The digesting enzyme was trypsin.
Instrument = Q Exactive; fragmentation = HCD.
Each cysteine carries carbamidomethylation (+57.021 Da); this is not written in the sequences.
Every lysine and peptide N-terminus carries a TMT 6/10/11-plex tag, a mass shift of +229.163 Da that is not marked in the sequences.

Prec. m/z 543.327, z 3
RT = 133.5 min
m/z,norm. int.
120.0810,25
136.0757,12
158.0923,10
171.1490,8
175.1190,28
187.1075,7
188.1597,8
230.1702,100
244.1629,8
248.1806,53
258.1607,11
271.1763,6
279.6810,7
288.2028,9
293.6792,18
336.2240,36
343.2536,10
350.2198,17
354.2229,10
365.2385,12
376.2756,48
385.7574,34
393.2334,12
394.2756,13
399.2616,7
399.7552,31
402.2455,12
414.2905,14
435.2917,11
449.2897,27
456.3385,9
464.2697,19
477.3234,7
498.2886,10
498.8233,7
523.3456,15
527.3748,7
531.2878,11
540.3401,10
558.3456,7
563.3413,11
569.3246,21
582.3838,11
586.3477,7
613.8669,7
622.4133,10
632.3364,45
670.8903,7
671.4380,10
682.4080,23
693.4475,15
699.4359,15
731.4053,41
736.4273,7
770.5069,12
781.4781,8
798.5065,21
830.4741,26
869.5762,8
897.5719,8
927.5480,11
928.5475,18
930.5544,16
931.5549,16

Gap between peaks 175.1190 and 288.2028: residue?
The match is leucine or isoleucine (L/I): gap 113.0838, residue mass 113.0841.

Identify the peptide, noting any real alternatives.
{"REALVVVTENLR": "very strong"}

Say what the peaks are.
175.1190 [y1], 288.2028 [y2], 402.2455 [y3], 531.2878 [y4], 632.3364 [y5], 731.4053 [y6], 830.4741 [y7], 258.1607 [b2^2+], 586.3477 [b3], 293.6792 [b3^2+], 699.4359 [b4], 350.2198 [b4^2+], 798.5065 [b5], 399.7552 [b5^2+], 897.5719 [b6], 449.2897 [b6^2+], 498.8233 [b7^2+], 613.8669 [b9^2+], 670.8903 [b10^2+], 158.0923 [y1-17], 271.1763 [y2-17], 498.2886 [b2-17], 569.3246 [b3-17], 682.4080 [b4-17], 781.4781 [b5-17], 540.3401 [b8-18^2+], 671.4380 [a4], 770.5069 [a5], 869.5762 [a6], 399.2616 [int VVVT], 230.1702 [tag ion]

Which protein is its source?
Intraflagellar transport protein 140 homolog (IFT140, Q96RY7), residues 242 to 253.

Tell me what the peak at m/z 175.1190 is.
m/z 175.1190 represents y1, namely the last residue (R), charge 1+.